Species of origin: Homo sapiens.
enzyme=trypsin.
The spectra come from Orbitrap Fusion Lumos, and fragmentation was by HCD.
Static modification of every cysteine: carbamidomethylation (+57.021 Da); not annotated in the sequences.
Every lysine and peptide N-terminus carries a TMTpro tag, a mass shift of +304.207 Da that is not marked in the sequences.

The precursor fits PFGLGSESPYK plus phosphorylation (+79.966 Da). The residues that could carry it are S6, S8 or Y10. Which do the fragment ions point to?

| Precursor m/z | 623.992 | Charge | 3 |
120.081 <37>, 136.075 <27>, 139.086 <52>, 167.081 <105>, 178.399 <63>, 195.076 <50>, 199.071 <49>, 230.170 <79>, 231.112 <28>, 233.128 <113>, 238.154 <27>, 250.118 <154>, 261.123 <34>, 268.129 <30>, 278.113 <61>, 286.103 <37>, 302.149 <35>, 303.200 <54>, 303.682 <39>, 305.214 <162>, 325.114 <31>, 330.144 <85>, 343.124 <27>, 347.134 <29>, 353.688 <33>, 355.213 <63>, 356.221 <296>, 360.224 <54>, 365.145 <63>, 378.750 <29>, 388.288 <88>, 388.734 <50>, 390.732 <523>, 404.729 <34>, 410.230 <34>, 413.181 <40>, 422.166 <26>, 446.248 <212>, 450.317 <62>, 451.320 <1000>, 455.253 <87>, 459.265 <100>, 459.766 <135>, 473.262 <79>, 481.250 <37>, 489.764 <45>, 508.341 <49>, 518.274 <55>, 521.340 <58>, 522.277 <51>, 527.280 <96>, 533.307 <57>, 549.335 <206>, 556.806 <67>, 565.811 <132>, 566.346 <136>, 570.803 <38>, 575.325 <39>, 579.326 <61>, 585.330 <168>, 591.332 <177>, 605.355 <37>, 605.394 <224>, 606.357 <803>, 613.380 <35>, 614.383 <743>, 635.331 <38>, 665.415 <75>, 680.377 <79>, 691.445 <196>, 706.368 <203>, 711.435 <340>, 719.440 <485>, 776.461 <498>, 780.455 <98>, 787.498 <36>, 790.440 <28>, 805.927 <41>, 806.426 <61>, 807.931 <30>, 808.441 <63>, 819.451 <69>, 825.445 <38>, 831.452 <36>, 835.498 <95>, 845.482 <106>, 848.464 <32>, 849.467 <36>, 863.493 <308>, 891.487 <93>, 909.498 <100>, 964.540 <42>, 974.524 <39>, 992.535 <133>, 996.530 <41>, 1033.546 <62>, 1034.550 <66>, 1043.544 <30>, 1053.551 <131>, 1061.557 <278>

Answer: S8 (PFGLGSES[Phospho]PYK). Agreement with b6 at 863.493 and b7 at 992.535 is found for S8 but not for S6. The ion evidence from y3++ at 356.221, y2 at 614.383 and y3 at 711.435 matches a modified S8 and not a modification on Y10.

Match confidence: near certain
Annotation: 120.081 imm F; 136.075 imm Y; 233.128 internal PY-CO; 261.123 internal PY; 305.214 intact tag; 356.221 y3++; 390.732 y4-H3PO4++; 451.320 y1; 455.253 y5-H3PO4++; 521.340 a2; 527.280 y7-H3PO4++; 549.335 b2; 591.332 parent-H3PO4+++; 606.357 b3; 614.383 y2; 691.445 a4; 711.435 y3; 719.440 b4; 776.461 b5; 780.455 y4-H3PO4; 835.498 a6; 845.482 b6-H2O; 863.493 b6; 909.498 y5-H3PO4; 964.540 a7; 974.524 b7-H2O; 992.535 b7; 996.530 y6-H3PO4; 1053.551 y7-H3PO4; 1061.557 b8-H3PO4